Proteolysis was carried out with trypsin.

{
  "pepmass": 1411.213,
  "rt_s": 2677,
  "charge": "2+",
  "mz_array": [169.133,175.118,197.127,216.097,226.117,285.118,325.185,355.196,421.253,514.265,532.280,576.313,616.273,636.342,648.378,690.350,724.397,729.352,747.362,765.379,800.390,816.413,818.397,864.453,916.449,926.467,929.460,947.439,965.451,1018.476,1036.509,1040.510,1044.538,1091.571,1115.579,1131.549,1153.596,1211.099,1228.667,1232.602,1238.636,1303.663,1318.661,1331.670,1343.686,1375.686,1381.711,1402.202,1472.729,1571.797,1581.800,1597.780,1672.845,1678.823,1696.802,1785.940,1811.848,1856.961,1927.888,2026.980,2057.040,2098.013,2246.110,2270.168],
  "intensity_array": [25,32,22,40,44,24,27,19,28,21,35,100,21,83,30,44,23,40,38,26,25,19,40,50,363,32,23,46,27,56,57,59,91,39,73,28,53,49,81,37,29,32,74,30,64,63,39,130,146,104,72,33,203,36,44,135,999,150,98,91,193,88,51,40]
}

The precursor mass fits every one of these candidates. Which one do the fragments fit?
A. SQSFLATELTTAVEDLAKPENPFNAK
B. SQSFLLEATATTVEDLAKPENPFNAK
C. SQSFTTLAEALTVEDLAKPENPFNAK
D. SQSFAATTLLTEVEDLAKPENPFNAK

Final answer: C, SQSFTTLAEALTVEDLAKPENPFNAK. Per candidate, the matched b and y ions number 12 for A, 13 for B, 18 for C and 12 for D.

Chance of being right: 99%
Peak annotations: {"b2": 216.097, "b3-H2O": 285.118, "internal KPE": 355.196, "y5": 576.313, "y6": 690.350, "b7-H2O": 747.362, "b7": 765.379, "b8-H2O": 818.397, "y8": 916.449, "b9-H2O": 947.439, "b9": 965.451, "b10-H2O": 1018.476, "y9": 1044.538, "y10": 1115.579, "b11-H2O": 1131.549, "y11": 1228.667, "b12-H2O": 1232.602, "y24++": 1303.663, "b13-H2O": 1331.670, "y12": 1343.686, "p-H2O++": 1402.202, "y13": 1472.729, "y14": 1571.797, "y15": 1672.845, "y16": 1785.940, "y17": 1856.961, "y19": 2057.040, "b21": 2246.110}